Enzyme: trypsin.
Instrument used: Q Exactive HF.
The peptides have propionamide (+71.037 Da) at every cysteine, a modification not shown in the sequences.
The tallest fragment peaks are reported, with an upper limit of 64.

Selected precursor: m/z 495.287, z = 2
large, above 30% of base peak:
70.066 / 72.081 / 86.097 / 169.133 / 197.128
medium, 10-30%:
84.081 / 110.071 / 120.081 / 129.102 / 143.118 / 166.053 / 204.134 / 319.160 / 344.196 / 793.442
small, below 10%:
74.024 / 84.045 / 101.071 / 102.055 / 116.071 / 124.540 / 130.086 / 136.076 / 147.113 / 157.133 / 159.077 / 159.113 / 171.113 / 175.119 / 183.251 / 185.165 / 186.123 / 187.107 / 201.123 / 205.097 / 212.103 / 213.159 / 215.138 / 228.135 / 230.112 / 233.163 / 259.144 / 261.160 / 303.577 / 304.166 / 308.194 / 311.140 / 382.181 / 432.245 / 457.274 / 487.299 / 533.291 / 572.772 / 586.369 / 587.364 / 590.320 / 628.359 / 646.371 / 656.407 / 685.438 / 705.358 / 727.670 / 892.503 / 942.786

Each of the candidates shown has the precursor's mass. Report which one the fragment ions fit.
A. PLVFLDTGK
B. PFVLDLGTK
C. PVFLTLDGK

Pick C, PVFLTLDGK. Matched fragment ions of the b and y series: 5 for A, 6 for B and 11 for C.

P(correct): 99%
Assigned peaks: 70.066 = imm P, 72.081 = imm V, 84.081 = imm K-NH3, 86.097 = imm L/I, 120.081 = imm F, 129.102 = y1-H2O, 130.086 = y1-NH3, 147.113 = y1, 169.133 = a2, 186.123 = y2-H2O, 187.107 = y2-NH3, 197.128 = b2, 204.134 = y2, 215.138 = internal LT, 233.163 = internal FL-CO, 261.160 = internal FL, 319.160 = y3, 344.196 = b3, 432.245 = y4, 457.274 = b4, 533.291 = y5, 628.359 = y6-H2O, 646.371 = y6, 793.442 = y7, 892.503 = y8